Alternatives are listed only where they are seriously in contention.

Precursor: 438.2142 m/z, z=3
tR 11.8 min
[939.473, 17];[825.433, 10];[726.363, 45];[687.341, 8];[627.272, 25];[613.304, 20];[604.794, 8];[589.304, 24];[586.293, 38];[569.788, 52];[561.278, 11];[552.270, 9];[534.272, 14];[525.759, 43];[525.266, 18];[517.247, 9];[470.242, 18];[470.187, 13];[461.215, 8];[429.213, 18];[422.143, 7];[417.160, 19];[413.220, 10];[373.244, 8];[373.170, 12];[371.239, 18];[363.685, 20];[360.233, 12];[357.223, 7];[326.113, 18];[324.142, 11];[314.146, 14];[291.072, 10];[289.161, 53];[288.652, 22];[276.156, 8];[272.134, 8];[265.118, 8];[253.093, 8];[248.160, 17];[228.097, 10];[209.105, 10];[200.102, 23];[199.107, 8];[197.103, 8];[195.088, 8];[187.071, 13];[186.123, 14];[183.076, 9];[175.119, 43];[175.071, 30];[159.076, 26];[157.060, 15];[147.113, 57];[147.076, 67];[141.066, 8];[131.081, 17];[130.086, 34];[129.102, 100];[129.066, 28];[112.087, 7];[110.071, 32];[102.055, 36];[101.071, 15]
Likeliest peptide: SSAQNVHNDRGK
Certainty: almost certain
Modifications: none
Calculated mass: 1311.6280 Da
Mass error: -5.5 ppm
Species: Homo sapiens
Precursor neutral mass: 1311.621 Da
Peaks accounted for: 101.07 [imm Q]; 110.07 [imm H]; 112.09 [imm R-NH3]; 129.10 [y(1)-H2O]; 130.09 [y(1)-NH3]; 131.08 [internal SA-CO]; 141.07 [internal SA-H2O]; 147.08 [a(2)]; 147.11 [y(1)]; 157.06 [b(2)-H2O]; 159.08 [internal SA]; 175.07 [b(2)]; 186.12 [y(2)-H2O]; 200.10 [internal AQ]; 228.10 [b(3)-H2O]; 272.13 [internal DR]; 314.15 [internal AQN]; 360.23 [y(3)]; 363.69 [y(6)++]; 413.22 [y(7)++]; 470.24 [y(8)++]; 525.27 [y(9)-H2O++]; 525.76 [y(9)-NH3++]; 534.27 [y(9)++]; 561.28 [y(10)-NH3++]; 569.79 [y(10)++]; 589.30 [y(5)]; 604.79 [y(11)-NH3++]; 613.30 [y(11)++]; 726.36 [y(6)]; 825.43 [y(7)]; 939.47 [y(8)]

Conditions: Derived from Homo sapiens. Conditions of this sample: material: cell line; strain: TYKNUCP. Cleaved with trypsin. Fragmented using HCD.